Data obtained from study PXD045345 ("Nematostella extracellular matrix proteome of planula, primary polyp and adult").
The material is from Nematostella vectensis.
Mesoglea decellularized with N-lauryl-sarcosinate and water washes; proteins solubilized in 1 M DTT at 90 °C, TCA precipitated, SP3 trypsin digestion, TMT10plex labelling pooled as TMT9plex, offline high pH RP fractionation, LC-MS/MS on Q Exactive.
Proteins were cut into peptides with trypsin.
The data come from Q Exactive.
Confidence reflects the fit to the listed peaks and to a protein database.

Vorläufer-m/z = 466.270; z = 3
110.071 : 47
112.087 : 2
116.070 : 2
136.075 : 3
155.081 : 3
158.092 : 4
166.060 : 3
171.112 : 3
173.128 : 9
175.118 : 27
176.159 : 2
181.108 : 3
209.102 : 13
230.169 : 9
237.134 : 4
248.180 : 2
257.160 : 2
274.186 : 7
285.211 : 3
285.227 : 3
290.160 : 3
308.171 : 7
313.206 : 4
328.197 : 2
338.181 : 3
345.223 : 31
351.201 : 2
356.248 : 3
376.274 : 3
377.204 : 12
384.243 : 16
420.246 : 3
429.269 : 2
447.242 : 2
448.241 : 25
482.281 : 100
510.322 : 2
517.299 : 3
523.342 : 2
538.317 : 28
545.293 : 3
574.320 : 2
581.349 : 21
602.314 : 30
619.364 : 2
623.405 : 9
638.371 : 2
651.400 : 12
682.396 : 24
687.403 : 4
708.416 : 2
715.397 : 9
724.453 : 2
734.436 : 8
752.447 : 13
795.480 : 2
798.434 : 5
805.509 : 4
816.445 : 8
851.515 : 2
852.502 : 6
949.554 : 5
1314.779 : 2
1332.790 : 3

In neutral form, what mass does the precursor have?
1395.788 Da, i.e. (m/z − 1.00728) × 3.

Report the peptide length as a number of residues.
It has 11 residues.

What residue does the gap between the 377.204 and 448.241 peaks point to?
Gap of 71.037 observed, consistent with residue mass 71.037 for alanine (A).

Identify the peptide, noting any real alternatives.
* [TMT6plex]-M[Oxidation]APGLTVHAVR (99%)

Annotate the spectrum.
110.071 (H immonium) | 112.087 (R-NH3 immonium) | 155.081 (int PG) | 158.092 (y1-NH3) | 171.112 (int GL) | 175.118 (y1) | 181.108 (int HA-CO) | 209.102 (int HA) | 230.169 (whole tag) | 237.134 (int VH) | 257.160 (y2-NH3) | 274.186 (y2) | 308.171 (int VHA) | 328.197 (y3-NH3) | 338.181 (int TVH) | 345.223 (y3) | 377.204 (b1) | 384.243 (b2-CH4SO) | 420.246 (a2) | 448.241 (b2) | 482.281 (y4) | 517.299 (a3) | 538.317 (b4-CH4SO) | 545.293 (b3) | 574.320 (a4) | 581.349 (y5) | 602.314 (b4) | 651.400 (b5-CH4SO) | 682.396 (y6) | 687.403 (a5) | 715.397 (b5) | 752.447 (b6-CH4SO) | 795.480 (y7) | 798.434 (b6-H2O) | 816.445 (b6) | 851.515 (b7-CH4SO) | 852.502 (y8) | 949.554 (y9)

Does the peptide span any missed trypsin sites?
No site was missed.

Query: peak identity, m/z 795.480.
The ion y7 accounts for m/z 795.480: the last 7 residues (LTVHAVR), charge 1+.